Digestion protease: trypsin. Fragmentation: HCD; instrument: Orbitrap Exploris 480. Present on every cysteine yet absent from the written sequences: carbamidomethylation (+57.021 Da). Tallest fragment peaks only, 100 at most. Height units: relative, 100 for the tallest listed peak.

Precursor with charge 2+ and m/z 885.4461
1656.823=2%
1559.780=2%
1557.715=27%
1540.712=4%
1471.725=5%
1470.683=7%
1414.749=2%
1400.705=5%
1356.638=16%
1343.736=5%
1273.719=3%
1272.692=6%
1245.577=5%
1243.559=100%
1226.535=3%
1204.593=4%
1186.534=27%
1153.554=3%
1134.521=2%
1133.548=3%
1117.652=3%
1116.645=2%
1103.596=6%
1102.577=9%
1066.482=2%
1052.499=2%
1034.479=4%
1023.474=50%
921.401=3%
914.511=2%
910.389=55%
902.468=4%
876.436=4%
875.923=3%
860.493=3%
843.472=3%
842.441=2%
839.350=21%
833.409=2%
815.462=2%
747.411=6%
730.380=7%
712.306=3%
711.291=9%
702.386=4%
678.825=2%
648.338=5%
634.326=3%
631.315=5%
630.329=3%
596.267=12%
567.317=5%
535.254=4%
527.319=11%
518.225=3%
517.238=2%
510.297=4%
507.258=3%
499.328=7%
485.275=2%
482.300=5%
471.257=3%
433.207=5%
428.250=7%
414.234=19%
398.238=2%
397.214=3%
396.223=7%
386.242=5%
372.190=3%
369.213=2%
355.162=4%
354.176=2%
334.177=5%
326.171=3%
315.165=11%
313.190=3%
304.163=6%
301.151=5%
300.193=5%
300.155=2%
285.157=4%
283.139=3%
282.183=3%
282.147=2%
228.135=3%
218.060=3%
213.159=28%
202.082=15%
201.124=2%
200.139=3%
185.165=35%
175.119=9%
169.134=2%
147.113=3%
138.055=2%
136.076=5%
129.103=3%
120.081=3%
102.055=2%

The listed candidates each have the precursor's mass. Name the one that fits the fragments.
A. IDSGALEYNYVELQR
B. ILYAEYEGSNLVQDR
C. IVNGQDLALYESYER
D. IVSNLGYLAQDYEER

Choose D, IVSNLGYLAQDYEER.

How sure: 90%
Annotated peaks: 175.119 (y1); 304.163 (y2); 433.207 (y3); 596.267 (y4); 711.291 (y5); 839.350 (y6); 910.389 (y7); 1023.474 (y8); 1186.534 (y9); 1243.559 (y10); 1356.638 (y11); 678.825 (y11^2); 1470.683 (y12); 1557.715 (y13); 213.159 (b2); 300.193 (b3); 414.234 (b4); 527.319 (b5); 747.411 (b7); 860.493 (b8); 1226.535 (y10-NH3); 282.183 (b3-H2O); 396.223 (b4-H2O); 510.297 (b5-NH3); 567.317 (b6-NH3); 730.380 (b7-NH3); 185.165 (a2); 386.242 (a4); 876.436 (p-H2O^2); 200.139 (int(NL-CO)); 202.082 (int(SN)); 228.135 (int(NL)); 283.139 (int(VSN-H2O)); 285.157 (int(NLG)); 301.151 (int(VSN)); 313.190 (int(LAQ)); 315.165 (int(SNL)); 334.177 (int(LGY)); 372.190 (int(SNLG)); 102.055 (imm. E); 136.076 (imm. Y)